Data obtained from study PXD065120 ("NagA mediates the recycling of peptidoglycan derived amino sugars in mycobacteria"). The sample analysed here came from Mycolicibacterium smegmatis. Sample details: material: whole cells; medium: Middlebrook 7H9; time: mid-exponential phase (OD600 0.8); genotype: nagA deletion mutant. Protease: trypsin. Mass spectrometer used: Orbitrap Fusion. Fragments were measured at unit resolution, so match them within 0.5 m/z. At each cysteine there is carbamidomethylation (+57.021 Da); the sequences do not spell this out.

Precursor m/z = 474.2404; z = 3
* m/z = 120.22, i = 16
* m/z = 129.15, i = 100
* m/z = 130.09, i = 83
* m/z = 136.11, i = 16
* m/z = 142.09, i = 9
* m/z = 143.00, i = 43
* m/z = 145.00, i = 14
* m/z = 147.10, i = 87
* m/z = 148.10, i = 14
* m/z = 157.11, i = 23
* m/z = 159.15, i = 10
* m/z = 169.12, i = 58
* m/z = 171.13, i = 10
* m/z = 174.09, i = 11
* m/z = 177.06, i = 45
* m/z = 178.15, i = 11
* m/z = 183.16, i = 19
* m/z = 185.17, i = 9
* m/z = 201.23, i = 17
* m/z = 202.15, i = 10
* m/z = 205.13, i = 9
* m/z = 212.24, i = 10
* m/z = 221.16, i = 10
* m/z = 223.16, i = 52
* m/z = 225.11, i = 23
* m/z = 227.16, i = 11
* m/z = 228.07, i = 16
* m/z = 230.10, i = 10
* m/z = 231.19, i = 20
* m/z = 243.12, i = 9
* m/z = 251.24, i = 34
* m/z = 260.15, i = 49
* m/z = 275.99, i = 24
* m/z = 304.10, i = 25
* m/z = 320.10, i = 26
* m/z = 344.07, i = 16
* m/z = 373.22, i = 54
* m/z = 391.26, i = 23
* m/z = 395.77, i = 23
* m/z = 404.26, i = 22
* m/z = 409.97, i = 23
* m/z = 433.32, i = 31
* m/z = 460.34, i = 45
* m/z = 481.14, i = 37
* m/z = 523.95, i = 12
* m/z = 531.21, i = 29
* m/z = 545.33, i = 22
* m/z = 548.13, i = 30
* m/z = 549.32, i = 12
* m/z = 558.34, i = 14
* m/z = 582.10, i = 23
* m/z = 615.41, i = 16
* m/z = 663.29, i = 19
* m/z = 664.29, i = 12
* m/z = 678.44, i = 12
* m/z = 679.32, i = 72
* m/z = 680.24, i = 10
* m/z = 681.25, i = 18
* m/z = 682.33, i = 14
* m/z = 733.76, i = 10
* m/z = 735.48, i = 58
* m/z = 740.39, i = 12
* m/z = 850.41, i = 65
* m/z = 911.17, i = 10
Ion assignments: {"y1 +K": 147.10, "y2 +I": 260.15, "y6": 740.39, "b2 +HL": 251.24, "b4 +DD": 481.14, "b6 +VT": 681.25, "b7 2+ +H": 409.97, "b9 2+ +EV": 523.95, "y1-H2O": 129.15, "y2-NH3": 243.12, "a2": 223.16}
Leading candidate: HLDDVTHEVDIK [99%]
Elemental formula: C61H97N17O22
Calculated monoisotopic mass: 1419.6994 Da
Error: -0.0 ppm
Protein: Alcohol dehydrogenase (MSMEG_2079, A0QU52)
Location: 295-306
Stretches of unproven order: H1-L2, V5-T6, E8-V9